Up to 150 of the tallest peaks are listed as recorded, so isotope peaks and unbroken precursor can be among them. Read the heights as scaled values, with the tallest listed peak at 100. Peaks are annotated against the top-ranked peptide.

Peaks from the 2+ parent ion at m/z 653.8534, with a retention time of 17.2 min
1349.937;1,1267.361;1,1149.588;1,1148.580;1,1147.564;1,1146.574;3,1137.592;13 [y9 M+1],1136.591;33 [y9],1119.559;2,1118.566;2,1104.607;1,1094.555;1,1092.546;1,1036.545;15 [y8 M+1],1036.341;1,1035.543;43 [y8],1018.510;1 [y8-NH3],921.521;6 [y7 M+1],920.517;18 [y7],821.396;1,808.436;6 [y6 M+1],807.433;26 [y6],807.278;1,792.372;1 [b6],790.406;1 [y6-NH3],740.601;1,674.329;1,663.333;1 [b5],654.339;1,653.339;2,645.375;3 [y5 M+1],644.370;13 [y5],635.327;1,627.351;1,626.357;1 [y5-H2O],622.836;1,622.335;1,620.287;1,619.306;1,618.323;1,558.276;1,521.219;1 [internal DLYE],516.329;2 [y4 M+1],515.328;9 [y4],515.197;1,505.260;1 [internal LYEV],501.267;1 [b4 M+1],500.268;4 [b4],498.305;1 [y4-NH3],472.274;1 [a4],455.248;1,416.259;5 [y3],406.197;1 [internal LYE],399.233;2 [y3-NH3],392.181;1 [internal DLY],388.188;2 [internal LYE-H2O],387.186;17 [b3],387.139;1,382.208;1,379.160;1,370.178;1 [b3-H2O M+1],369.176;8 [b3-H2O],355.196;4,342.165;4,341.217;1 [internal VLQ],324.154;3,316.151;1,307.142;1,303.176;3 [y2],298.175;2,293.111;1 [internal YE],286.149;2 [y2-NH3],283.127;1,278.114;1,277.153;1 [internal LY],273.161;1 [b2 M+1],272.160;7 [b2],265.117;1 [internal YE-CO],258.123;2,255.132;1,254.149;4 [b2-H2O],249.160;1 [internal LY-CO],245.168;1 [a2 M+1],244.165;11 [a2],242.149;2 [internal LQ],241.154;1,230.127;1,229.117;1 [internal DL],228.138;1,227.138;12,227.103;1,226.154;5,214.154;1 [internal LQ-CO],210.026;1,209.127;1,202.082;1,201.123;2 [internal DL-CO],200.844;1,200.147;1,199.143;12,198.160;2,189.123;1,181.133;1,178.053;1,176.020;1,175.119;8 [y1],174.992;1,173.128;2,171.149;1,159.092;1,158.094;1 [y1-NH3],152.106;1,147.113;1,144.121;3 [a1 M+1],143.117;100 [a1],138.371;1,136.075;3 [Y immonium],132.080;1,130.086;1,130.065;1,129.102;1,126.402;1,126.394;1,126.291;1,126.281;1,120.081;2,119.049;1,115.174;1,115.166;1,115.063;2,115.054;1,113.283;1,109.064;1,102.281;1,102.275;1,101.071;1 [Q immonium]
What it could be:
* [+57.0215]-ITDLYEVLQR 0.80
* another sequence or form 0.20
Observed mass: 1305.692 Da

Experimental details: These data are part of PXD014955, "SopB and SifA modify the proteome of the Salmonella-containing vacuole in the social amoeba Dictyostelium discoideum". The study's record names Dictyostelium discoideum and Salmonella enterica subsp. enterica serovar Typhimurium str. 14028S. Conditions of this sample: fraction: gel slice 1. Digestion of the proteins employed trypsin. The instrument was Q Exactive, and the fragmentation method was HCD.